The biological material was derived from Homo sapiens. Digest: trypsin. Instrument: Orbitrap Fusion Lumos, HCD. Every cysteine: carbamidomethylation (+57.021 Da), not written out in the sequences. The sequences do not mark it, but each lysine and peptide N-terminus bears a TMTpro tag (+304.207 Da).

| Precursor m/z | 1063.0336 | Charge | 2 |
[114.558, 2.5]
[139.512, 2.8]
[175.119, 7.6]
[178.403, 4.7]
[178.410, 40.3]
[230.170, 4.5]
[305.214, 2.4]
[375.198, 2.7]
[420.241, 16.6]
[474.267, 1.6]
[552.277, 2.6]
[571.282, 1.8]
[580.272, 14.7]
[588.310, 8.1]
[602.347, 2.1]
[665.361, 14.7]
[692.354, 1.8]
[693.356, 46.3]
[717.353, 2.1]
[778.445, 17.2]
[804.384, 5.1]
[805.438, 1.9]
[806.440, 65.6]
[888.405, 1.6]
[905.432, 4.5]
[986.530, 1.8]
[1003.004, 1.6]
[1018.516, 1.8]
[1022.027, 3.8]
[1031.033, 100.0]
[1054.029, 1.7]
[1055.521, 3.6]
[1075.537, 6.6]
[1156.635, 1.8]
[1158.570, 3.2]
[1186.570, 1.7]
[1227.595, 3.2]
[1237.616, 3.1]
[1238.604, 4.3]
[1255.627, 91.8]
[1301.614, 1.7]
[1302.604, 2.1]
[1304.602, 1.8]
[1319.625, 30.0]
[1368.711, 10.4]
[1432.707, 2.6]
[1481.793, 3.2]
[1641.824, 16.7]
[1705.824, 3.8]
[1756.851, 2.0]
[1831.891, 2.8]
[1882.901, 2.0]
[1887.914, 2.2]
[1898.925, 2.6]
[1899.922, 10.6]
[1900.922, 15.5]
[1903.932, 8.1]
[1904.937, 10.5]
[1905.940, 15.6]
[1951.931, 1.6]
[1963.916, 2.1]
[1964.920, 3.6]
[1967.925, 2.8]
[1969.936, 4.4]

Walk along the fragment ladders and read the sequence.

The neutral mass of the precursor (m/z 1063.0336, 2+) is 2124.053 Da.

y series, reading in from the C-terminus, initial value water plus a proton (19.018):
y1 175.119: +156.101 = R
y3 375.198: +200.079 = possibly A + E (order not shown)
y4 474.267: +99.069 = V
y5 588.310: +114.043 = N
y6 717.353: +129.043 = E
y7 804.384: +87.031 = S
y8 905.432: +101.048 = T
y9 1018.516: +113.084 = L/I
y10 1075.537: +57.021 = G
y12 1319.625: +244.088 = possibly D + E, or M(+15.99) + P (order not shown)
y13 1432.707: +113.082 = L/I
y15 1705.824: +273.117 = possibly C(+57.02) + L/I, or S + W (order not shown)
Interval from the last y ion to the full peptide (MH+): 419.24 = D with the terminal +304.21

b series, reading in from the N-terminus, initial value a proton (1.007):
b1 420.241: +419.234 = D with the terminal +304.21
b2 580.272: +160.031 = C(+57.02)
b3 693.356: +113.084 = L/I
b4 806.440: +113.084 = L/I

The steps fix DCLL<gap 244.088>GLTSENV<gap 200.079>R, where a mass stands for residues that they leave open. Each L may be isoleucine.

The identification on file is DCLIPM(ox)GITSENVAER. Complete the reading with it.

244.088 = PM(ox) (calculated 244.088)
200.079 = AE (calculated 200.080)
The peptide's calculated mass is 2124.052 Da.

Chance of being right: 0.99
Fragment ions: y1 +R (175.119), y3 +AE (375.198), y4 +V (474.267), y5 +N (588.310), y6 +E (717.353), y7 +S (804.384), y8 +T (905.432), y9 +I (1018.516), y10 +G (1075.537), y12 +PM(ox) (1319.625), y13 +I (1432.707), y15 +CL (1705.824), b1 +D (420.241), b2 +C (580.272), b3 +L (693.356), b4 +I (806.440), y5-NH3 (571.282), y8-NH3 (888.405), y11-CH4SO (1158.570), y12-CH4SO (1255.627), y12-H2O (1301.614), y12-NH3 (1302.604), y13-CH4SO (1368.711), y14-CH4SO (1481.793), y15-CH4SO (1641.824), b6-CH4SO (986.530), b8-CH4SO (1156.635), a2 (552.277), a3 (665.361), a4 (778.445), precursor-CH4SO++ (1031.033), precursor-H2O++ (1054.029), whole tag (305.214)